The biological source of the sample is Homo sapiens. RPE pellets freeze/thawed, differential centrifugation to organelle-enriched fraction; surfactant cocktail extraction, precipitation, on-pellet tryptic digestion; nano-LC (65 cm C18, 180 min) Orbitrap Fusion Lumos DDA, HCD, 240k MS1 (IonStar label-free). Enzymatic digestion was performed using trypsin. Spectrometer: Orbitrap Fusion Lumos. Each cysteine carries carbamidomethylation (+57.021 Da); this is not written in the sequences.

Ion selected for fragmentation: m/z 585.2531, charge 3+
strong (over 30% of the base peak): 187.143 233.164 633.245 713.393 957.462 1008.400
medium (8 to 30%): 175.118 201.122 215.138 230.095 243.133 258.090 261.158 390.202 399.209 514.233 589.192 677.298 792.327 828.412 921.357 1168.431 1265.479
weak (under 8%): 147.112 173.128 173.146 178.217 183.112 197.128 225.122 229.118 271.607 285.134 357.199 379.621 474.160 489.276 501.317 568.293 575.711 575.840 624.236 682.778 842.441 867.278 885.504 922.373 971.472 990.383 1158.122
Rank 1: FIEVPCSEDYDSHR
Probability correct: 99%
Next best: n/a
Error: -2.2 ppm | Matched intensity: 70% | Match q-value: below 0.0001 | Protein match: 2-oxoglutarate and iron-dependent oxygenase domain-containing protein 3 (OGFOD3, Q6PK18) | Residues: 85-98 | Protein's organism: Homo sapiens | Precursor neutral mass: 1752.737 Da | Stretches of unproven order: F1-I2, S7-E8, S12-H13
Fragment annotation:
175.118 → y1
399.209 → y3
514.233 → y4
677.298 → y5
792.327 → y6
1008.400 → y8
1168.431 → y9
1265.479 → y10
633.245 → y10^2+
682.778 → y11^2+
261.158 → b2
390.202 → b3
990.383 → y8-H2O
575.711 → y9-H2O^2+
624.236 → y10-H2O^2+
233.164 → a2
197.128 → int VP
201.122 → int EV-CO
215.138 → int IE-CO
225.122 → int IE-H2O
229.118 → int EV
230.095 → int PC-CO
243.133 → int IE
258.090 → int PC
474.160 → int PCSE
589.192 → int PCSED